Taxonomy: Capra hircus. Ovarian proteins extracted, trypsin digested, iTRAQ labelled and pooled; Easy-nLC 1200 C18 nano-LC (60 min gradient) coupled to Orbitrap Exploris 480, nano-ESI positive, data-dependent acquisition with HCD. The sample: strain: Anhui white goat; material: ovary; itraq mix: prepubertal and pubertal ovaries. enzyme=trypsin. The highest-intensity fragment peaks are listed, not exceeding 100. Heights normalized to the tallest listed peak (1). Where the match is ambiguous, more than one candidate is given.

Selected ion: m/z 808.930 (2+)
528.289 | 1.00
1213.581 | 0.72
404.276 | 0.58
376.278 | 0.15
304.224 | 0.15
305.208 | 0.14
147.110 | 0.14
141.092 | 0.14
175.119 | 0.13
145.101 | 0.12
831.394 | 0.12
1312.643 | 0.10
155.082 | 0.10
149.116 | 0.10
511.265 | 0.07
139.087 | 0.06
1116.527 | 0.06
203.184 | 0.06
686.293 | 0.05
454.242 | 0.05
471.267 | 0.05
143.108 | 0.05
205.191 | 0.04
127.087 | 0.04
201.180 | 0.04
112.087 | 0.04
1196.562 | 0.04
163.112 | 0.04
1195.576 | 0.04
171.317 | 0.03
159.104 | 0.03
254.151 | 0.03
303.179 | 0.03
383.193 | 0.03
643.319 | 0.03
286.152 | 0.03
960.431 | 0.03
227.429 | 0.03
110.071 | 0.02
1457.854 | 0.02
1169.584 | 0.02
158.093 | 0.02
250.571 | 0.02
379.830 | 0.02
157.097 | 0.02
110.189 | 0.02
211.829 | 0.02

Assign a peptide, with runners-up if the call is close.
#1 (itraq8)-VPGVESTDGPAQR (almost certain, 99%)

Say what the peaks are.
- y1, 175.119
- y2, 303.179
- y4, 471.267
- y5, 528.289
- y6, 643.319
- y8, 831.394
- y9, 960.431
- y11, 1116.527
- y12, 1213.581
- b1, 404.276
- y1-NH3, 158.093
- y2-NH3, 286.152
- y4-NH3, 454.242
- y5-NH3, 511.265
- y12-H2O, 1195.576
- y12-NH3, 1196.562
- internal-PG-CO, 127.087
- internal-PG, 155.082
- internal-GV, 157.097
- internal-PGV, 254.151
- internal-PGVE, 383.193
- imm(R-NH3), 112.087

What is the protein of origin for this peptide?
Protein phosphatase 1 regulatory subunit (PPP1R12C, A0A452F158), residues 597 to 609.